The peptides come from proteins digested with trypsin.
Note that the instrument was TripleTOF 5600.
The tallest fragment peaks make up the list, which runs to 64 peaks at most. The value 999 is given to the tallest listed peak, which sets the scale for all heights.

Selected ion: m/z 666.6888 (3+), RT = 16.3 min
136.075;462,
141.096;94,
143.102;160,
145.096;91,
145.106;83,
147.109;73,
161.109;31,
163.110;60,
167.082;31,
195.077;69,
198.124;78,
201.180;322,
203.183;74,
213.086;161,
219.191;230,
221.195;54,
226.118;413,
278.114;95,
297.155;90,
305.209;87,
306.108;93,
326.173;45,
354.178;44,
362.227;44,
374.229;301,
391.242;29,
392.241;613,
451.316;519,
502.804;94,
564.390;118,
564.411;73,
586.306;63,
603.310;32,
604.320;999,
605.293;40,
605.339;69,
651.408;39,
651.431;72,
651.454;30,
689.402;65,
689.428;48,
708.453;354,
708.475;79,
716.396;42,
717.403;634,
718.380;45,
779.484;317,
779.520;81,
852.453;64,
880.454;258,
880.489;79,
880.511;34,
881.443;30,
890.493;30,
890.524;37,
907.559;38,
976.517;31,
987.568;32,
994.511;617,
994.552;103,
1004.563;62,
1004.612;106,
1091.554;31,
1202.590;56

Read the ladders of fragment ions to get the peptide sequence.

Precursor m/z 666.6888, charge 3+, neutral mass 1997.045 Da.

From a start of water plus a proton (19.018), the y ions read from the C-terminal end:
y1 451.316: +432.298 = K(+304.21)
y2 564.411: +113.095 = L/I
y3 651.431: +87.020 = S
y4 708.453: +57.022 = G
y5 779.484: +71.031 = A
y6 907.559: +128.075 = Q
y7 1004.612: +97.053 = P
Subtracting the last y ion from MH+: 993.44 = a gap (residues unknown)

b ladder from the N-terminus, baseline proton = 1.007:
b1 392.241: +391.234 = S with the terminal +304.21
b3 604.320: +212.079 = a gap (could be D + P, in either order)
b4 717.403: +113.083 = L/I
b6 994.511: +277.108 = a gap (could be N + Y, in either order)
b7 1091.554: +97.043 = P

Putting the steps together: [+304.2054]-S<212.079>L<277.108>PQAGSLK[+304.2054]. This is not a full sequence. L = Leu or Ile.

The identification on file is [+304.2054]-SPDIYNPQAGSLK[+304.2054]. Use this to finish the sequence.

212.079 Da is PD, whose residues add up to 212.080.
277.108 Da is YN, whose residues add up to 277.106.
Whole peptide: calculated 1997.104 Da, measured 1997.045.

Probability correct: 0.99
Fragment annotation:
136.075,immonium Y
198.124,int PQ-CO
213.086,int PD
226.118,int PQ
278.114,int YN
297.155,int PQA
305.209,cleaved tag
326.173,int PDI
354.178,int PQAG
392.241,b1
451.316,y1
502.804,y7++
564.411,y2
586.306,b3-H2O
604.320,b3
651.431,y3
689.402,a4
708.453,y4
717.403,b4
779.484,y5
880.489,b5
890.524,y6-NH3
907.559,y6
976.517,b6-H2O
987.568,y7-NH3
994.511,b6
1004.612,y7
1091.554,b7
1202.590,b8-NH3